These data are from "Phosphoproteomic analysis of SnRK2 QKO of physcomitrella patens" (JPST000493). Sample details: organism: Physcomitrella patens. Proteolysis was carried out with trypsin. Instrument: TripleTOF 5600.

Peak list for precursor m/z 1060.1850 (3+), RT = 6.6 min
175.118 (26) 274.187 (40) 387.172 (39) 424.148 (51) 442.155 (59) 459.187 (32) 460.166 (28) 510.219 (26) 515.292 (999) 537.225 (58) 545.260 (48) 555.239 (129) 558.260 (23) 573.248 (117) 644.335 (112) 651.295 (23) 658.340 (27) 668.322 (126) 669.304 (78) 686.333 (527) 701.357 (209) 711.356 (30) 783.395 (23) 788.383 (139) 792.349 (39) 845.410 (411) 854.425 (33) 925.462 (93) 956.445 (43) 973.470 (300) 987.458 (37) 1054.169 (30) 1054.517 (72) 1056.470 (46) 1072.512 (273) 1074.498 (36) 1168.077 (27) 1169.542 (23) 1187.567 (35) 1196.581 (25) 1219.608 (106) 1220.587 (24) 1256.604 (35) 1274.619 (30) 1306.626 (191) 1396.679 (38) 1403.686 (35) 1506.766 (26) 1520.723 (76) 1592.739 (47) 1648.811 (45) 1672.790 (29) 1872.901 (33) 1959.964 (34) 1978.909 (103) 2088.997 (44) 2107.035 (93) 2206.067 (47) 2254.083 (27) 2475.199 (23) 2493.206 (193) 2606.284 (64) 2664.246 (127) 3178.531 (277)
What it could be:
1) EENSILPAAM(+15.99)PQVFESISFVQGSGEPGSVR | 99%
Calculated mass: 3177.5288 Da; Share of listed intensity explained: 79%; Bonds covered: 19 of 29; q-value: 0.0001; Observed mass: 3177.533 Da; Order not fixed by the main ion series: E1-S4, M10-P11, Q12-V13, F14-E15, S16-I17, F19-V20, P26-S28
Marked peaks: 175.12: y1, 274.19: y2, 387.17: internal PAAM(+15.99), 442.16: b4-H2O, 460.17: b4, 515.29: y5, 545.26: a5, 555.24: b5-H2O, 573.25: b5, 644.34: y6, 658.34: a6, 668.32: b6-H2O, 669.30: b6-NH3, 686.33: b6, 701.36: y7, 783.40: b7, 788.38: y8, 845.41: y9, 854.43: b8, 925.46: b9, 956.45: y10-NH3, 973.47: y10, 1054.17: prec-H2O 3+, 1054.52: prec-NH3 3+, 1169.54: b11, 1219.61: y12, 1306.63: y13, 1396.68: b13, 1506.77: y15, 1672.79: b15, 1872.90: b17, 2089.00: b19-H2O, 2206.07: b20, 2254.08: y21, 2475.20: y24-H2O, 2493.21: y24, 2606.28: y25, 2664.25: b25, 3178.53: prec